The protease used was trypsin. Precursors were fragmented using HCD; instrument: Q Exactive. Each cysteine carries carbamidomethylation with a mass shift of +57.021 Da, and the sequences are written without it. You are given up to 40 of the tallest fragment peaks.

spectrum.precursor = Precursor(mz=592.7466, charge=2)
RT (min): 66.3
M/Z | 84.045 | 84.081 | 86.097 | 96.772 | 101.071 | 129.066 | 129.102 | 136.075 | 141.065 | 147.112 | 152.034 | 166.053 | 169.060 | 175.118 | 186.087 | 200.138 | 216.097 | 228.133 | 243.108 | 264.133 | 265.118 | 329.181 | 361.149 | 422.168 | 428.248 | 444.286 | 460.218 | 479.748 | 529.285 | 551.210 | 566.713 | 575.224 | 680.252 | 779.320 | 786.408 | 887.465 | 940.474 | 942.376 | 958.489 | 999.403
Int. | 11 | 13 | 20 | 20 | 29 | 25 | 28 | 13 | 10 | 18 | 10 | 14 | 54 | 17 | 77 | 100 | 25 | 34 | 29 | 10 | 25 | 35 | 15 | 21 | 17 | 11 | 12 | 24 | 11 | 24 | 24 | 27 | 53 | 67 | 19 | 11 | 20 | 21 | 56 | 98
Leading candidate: GQGYVEECDK
Match probability: 99%
Calculated mass: 1183.4816 Da
Share of listed intensity explained: 48%
Cleavages seen: 7 of 9
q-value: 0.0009
Observed mass: 1183.479 Da
Peaks accounted for:
84.05  imm E-H2O
84.08  imm K-NH3
101.07  imm Q
129.10  y1-H2O+
136.08  imm Y
147.11  y1+
169.06  b2-NH3+
186.09  b2+
243.11  b3+
422.17  y3+
551.21  y4+
680.25  y5+
779.32  y6+
942.38  y7+
999.40  y8+